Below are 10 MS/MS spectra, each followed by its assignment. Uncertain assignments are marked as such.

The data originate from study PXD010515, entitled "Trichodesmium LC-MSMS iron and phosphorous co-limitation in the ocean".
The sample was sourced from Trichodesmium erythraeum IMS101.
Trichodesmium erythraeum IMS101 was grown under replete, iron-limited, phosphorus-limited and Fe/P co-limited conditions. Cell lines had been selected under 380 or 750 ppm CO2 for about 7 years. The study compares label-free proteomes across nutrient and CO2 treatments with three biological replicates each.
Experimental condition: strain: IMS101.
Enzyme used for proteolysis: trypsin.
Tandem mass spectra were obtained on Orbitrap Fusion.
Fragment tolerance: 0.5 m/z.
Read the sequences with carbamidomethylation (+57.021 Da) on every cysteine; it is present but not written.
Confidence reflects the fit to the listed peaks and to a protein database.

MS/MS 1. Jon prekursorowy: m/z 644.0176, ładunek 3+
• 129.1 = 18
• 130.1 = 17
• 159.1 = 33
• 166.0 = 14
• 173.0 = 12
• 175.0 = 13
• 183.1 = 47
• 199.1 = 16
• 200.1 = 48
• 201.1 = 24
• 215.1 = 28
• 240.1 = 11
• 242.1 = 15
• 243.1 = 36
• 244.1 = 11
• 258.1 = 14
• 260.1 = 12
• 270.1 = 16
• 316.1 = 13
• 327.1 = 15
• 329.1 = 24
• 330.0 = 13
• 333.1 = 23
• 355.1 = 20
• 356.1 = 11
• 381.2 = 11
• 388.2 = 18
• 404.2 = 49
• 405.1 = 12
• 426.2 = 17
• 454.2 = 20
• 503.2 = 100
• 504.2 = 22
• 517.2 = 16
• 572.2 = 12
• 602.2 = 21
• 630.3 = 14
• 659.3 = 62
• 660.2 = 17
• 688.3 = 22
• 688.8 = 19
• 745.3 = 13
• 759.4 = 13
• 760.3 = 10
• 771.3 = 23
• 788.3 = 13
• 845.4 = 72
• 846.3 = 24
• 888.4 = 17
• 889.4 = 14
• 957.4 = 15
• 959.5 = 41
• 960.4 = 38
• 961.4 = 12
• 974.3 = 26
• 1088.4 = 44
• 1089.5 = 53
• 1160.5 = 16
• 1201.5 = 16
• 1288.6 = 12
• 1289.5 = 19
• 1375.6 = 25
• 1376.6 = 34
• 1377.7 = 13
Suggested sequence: AQEIISSIEAEEIEKLK, high
Source protein: Large ribosomal subunit protein bL19 (rplS, Q119S3); Residues: 3-19
Fragment matches:
* 260.1 = y2
* 388.2 = y3
* 517.2 = y4
* 630.3 = y5
* 759.4 = y6
* 888.4 = y7
* 959.5 = y8
* 1088.4 = y9
* 1201.5 = y10
* 1288.6 = y11
* 1375.6 = y12
* 688.3 = y12^2
* 745.3 = y13^2
* 200.1 = b2
* 329.1 = b3
* 129.1 = y1-H2O
* 242.1 = y2-H2O
* 243.1 = y2-NH3
* 183.1 = b2-NH3

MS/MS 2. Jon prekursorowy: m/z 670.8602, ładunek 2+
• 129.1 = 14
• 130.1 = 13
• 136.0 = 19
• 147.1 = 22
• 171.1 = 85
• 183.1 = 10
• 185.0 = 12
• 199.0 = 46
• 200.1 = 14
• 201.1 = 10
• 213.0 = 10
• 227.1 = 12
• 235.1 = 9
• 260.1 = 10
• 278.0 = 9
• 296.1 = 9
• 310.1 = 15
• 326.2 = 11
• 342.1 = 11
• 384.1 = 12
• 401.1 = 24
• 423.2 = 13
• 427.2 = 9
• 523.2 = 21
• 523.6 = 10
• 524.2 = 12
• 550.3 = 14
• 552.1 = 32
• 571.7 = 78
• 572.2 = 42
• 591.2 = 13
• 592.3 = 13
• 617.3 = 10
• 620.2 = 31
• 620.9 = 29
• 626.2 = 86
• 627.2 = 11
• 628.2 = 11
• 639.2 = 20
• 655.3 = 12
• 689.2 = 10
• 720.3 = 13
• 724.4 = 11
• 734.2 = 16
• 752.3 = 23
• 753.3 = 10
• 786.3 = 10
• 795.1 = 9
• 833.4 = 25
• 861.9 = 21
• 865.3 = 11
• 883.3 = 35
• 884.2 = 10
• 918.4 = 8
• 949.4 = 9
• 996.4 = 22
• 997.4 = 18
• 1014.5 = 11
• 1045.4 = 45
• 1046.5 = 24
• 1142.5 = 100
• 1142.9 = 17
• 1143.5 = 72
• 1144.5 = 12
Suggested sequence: TPPPDLESLMLK, high
Source protein: ATP-dependent Clp protease proteolytic subunit (Tery_1246, Q116I1); Residues: 21-32
Fragment matches:
* 147.1 = y1
* 260.1 = y2
* 591.2 = y5
* 720.3 = y6
* 833.4 = y7
* 1045.4 = y9
* 523.2 = y9^2
* 1142.5 = y10
* 571.7 = y10^2
* 620.2 = y11^2
* 199.0 = b2
* 296.1 = b3
* 278.0 = b3-H2O
* 171.1 = a2
* 1046.5 = y9+i

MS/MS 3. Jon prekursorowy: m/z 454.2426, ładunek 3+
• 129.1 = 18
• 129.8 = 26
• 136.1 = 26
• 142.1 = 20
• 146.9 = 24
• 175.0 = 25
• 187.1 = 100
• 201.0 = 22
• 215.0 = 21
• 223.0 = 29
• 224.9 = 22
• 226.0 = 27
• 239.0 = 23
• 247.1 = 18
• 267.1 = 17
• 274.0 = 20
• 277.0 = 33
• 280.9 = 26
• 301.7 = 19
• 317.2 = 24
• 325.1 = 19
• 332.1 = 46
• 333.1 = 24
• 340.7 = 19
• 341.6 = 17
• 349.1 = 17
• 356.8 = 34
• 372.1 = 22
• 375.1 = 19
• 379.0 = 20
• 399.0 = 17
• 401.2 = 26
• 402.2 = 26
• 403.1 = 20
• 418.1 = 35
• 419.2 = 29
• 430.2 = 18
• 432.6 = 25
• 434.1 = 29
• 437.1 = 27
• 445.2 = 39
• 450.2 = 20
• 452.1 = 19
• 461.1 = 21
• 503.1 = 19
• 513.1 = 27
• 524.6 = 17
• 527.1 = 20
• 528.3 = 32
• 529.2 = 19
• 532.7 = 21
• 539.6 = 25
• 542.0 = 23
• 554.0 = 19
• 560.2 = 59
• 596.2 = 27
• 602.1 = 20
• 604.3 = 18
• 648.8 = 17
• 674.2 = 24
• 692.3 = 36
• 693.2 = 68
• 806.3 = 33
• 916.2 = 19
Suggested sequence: LTMDQVIDIGQK, fairly high
Source protein: Gas vesicle synthesis GvpLGvpF (Tery_2339, Q112L5); Residues: 165-176
Fragment matches:
* 146.9 = y1
* 332.1 = y3
* 445.2 = y4
* 560.2 = y5
* 215.0 = b2
* 461.1 = b4
* 401.2 = b7^2
* 916.2 = b8
* 187.1 = a2

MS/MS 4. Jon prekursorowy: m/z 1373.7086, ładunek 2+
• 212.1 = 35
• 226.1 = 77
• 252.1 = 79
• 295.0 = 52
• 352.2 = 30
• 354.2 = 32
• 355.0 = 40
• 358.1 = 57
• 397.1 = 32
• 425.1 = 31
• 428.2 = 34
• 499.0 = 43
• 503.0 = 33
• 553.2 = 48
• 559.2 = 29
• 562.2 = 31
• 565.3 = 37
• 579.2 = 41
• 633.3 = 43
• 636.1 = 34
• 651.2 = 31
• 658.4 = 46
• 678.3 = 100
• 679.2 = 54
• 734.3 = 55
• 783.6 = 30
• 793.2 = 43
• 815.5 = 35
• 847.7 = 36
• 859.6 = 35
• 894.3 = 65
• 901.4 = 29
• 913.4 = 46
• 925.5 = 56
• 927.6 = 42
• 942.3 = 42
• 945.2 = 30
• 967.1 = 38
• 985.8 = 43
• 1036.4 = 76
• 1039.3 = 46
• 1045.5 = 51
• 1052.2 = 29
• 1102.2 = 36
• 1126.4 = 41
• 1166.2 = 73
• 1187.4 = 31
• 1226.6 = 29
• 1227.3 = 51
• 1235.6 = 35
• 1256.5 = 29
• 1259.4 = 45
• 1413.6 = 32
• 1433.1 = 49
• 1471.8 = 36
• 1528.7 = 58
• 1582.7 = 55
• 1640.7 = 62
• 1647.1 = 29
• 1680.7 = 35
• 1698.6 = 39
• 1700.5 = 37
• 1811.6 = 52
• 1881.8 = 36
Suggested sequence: LPGAPNTITALGLNSAEMTTDVGAIYR, fairly high
Source protein: Photosystem II assembly protein Ycf48 (ycf48, Q10YT1); Residues: 130-156
Fragment matches:
* 579.2 = y5
* 678.3 = y6
* 793.2 = y7
* 894.3 = y8
* 1126.4 = y10
* 1413.6 = y13
* 1640.7 = y15
* 1881.8 = y18
* 651.2 = b7
* 633.3 = b7-H2O
* 679.2 = y6+i

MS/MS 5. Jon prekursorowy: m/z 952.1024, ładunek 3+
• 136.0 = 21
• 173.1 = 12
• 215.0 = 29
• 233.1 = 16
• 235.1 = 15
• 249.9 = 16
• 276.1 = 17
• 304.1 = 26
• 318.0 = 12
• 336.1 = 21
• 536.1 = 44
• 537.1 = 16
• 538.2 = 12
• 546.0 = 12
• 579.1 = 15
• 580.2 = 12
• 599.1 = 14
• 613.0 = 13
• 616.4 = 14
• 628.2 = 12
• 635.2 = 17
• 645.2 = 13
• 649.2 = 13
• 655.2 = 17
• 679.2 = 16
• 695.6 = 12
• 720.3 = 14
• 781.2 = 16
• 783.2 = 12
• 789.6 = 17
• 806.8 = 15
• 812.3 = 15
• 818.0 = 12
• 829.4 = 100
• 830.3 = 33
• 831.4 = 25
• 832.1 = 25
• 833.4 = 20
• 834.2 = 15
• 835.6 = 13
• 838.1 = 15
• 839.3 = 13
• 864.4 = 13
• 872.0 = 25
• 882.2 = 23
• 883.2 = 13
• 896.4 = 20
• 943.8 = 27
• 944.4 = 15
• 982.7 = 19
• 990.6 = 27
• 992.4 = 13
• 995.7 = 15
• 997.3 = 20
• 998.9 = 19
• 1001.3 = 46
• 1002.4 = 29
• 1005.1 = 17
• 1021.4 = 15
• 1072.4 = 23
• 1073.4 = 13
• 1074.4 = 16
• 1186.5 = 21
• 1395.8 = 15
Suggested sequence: DVIADSIETVCNGQTM(+15.99)DGVLAIGGCDK, low
Fragment matches:
* 536.1 = y5
* 649.2 = y6
* 720.3 = y7
* 833.4 = y8
* 215.0 = b2
* 944.4 = b9
* 537.1 = y5+i

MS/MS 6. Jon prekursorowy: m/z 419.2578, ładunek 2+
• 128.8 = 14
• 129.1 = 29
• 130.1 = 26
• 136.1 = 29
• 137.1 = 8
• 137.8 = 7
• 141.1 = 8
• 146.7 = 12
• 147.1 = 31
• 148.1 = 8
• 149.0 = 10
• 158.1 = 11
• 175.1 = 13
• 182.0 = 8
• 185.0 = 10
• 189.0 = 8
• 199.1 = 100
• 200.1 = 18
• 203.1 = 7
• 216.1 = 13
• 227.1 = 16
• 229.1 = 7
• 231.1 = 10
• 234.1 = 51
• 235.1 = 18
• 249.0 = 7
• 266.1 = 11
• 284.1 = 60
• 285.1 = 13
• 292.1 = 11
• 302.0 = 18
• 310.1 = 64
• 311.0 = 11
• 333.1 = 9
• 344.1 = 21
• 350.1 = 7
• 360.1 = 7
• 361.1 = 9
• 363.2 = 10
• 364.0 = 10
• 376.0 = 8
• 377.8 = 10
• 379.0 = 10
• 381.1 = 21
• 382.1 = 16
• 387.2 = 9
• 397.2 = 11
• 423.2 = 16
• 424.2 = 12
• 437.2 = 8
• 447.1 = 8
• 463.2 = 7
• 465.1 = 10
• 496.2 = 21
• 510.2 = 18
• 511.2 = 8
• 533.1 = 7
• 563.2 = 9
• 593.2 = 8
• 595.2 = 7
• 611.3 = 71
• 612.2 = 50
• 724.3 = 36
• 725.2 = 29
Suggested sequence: IITSLYK, high
Source protein: Polyphosphate kinase (ppk, Q116U7); Residues: 580-586
Fragment matches:
* 147.1 = y1
* 310.1 = y2
* 423.2 = y3
* 510.2 = y4
* 611.3 = y5
* 724.3 = y6
* 227.1 = b2
* 292.1 = y2-H2O
* 593.2 = y5-H2O
* 397.2 = b4-H2O
* 199.1 = a2
* 136.1 = imm Y
* 511.2 = y4+i

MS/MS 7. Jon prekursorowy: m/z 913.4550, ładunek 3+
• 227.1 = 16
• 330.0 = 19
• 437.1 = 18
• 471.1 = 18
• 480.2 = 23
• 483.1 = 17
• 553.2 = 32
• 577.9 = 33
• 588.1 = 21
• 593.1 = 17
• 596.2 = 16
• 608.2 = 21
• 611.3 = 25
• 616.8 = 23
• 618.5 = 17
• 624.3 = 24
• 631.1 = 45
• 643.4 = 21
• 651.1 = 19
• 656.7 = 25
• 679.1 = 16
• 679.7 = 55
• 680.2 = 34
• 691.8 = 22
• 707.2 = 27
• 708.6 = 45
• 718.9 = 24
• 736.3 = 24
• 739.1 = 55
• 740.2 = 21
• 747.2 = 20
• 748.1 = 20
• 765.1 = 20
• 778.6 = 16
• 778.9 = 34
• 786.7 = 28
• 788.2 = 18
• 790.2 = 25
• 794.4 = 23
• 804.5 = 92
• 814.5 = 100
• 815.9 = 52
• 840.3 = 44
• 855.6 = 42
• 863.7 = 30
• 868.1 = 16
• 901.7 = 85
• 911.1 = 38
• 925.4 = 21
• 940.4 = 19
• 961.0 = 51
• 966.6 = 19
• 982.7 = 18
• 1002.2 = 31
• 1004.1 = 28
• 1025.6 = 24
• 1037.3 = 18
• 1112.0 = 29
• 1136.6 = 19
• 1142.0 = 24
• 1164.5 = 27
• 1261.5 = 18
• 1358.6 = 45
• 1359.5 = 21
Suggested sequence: SNPAQITVEVVNQPPEAIDDNASTTK, fairly high
Source protein: Hemolysin-type calcium-binding region (Tery_3470, Q10YW4); Residues: 8576-8601
Fragment matches:
* 736.3 = y7
* 1164.5 = y11
* 1261.5 = y12
* 1358.6 = y13
* 679.7 = y13^2
* 611.3 = b6
* 940.4 = b9
* 788.2 = b15^2
* 1002.2 = b19^2
* 480.2 = b5-H2O
* 794.4 = b8-NH3
* 778.9 = b15-H2O^2
* 1359.5 = y13+i

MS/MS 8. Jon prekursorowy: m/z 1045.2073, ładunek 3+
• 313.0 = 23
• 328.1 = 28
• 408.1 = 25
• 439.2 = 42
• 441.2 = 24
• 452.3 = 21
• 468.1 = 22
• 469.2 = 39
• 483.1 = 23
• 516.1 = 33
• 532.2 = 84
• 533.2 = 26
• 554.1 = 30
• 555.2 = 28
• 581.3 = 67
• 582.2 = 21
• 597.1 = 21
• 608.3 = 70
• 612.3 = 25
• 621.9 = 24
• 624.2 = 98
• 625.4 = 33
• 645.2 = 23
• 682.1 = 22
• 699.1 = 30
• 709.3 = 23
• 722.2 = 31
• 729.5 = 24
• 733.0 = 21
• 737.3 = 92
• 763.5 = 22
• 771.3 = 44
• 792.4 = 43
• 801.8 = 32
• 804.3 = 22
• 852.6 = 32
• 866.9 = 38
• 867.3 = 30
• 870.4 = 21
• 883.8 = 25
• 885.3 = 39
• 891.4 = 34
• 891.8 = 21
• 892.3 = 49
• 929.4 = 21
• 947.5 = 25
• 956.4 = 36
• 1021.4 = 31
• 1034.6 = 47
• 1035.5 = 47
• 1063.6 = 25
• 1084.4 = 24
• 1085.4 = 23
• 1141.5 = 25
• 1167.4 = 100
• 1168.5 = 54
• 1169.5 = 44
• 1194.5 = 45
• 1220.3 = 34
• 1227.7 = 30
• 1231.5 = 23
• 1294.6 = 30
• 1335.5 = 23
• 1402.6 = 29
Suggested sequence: LPPTQAEPLSPYGPGNLAVFEYFLPM(+15.99)IR, fairly high
Source protein: Heavy-metal chelation domain-containing protein (Tery_4584, Q10W14); Residues: 101-128
Fragment matches:
* 532.2 = y4
* 645.2 = y5
* 792.4 = y6
* 1084.4 = y8
* 1231.5 = y9
* 892.3 = y15^2
* 608.3 = b6
* 737.3 = b7
* 947.5 = b9
* 1034.6 = b10
* 1294.6 = b12
* 866.9 = b17^2
* 929.4 = b9-H2O
* 533.2 = y4+i

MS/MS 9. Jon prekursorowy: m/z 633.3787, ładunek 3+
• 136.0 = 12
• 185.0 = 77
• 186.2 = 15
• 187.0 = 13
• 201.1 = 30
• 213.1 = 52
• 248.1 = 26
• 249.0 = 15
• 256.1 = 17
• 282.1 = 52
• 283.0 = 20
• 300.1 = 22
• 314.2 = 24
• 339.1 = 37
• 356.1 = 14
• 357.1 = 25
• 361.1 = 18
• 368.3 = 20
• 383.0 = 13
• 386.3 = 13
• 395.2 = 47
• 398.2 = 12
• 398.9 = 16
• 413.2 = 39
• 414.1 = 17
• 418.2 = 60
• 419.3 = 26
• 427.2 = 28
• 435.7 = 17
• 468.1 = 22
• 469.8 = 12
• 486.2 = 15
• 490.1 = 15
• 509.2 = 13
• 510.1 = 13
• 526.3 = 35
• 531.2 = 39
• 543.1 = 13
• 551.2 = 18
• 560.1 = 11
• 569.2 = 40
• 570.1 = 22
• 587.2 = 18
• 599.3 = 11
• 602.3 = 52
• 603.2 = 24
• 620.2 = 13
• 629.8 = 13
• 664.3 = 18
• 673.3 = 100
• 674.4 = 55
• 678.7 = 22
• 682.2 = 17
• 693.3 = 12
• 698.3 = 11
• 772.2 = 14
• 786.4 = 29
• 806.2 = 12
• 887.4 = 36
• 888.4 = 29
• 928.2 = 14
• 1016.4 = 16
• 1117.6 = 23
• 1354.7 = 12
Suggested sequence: IVSLIPSATETIAALGLTK, high
Source protein: Periplasmic binding protein (Tery_3943, Q10XQ2); Residues: 9-27
Fragment matches:
* 248.1 = y2
* 361.1 = y3
* 418.2 = y4
* 531.2 = y5
* 602.3 = y6
* 673.3 = y7
* 786.4 = y8
* 887.4 = y9
* 1016.4 = y10
* 1117.6 = y11
* 213.1 = b2
* 300.1 = b3
* 413.2 = b4
* 526.3 = b5
* 282.1 = b3-H2O
* 395.2 = b4-H2O
* 185.0 = a2
* 603.2 = y6+i
* 674.4 = y7+i

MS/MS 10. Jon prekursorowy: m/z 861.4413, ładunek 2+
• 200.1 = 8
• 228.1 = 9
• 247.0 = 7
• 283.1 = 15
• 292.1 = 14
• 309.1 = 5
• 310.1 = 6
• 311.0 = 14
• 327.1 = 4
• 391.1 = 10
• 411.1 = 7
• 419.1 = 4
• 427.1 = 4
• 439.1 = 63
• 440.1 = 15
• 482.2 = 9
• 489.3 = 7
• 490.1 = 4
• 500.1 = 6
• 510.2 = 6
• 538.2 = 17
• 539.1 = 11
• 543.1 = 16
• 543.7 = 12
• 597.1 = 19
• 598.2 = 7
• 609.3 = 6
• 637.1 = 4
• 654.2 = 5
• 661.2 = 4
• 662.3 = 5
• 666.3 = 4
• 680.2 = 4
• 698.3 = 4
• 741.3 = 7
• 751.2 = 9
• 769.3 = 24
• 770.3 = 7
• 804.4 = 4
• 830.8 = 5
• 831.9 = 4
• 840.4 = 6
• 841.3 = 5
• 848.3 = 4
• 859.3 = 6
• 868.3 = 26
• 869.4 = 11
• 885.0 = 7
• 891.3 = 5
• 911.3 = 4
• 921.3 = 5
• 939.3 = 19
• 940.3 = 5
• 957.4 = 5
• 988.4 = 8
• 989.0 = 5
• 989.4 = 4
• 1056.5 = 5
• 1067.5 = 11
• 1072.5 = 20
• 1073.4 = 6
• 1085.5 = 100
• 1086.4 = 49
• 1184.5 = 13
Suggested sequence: FYQVVPPSEADTAVAK, high
Source protein: glutamate synthase (ferredoxin) (Tery_0466, Q119A1); Residues: 1520-1535
Fragment matches:
* 489.3 = y5
* 804.4 = y8
* 891.3 = y9
* 988.4 = y10
* 1085.5 = y11
* 543.1 = y11^2
* 1184.5 = y12
* 311.0 = b2
* 439.1 = b3
* 538.2 = b4
* 200.1 = y2-H2O
* 1067.5 = y11-H2O
* 283.1 = a2
* 411.1 = a3
* 510.2 = a4
* 609.3 = a5
* 440.1 = b3+i
* 1086.4 = y11+i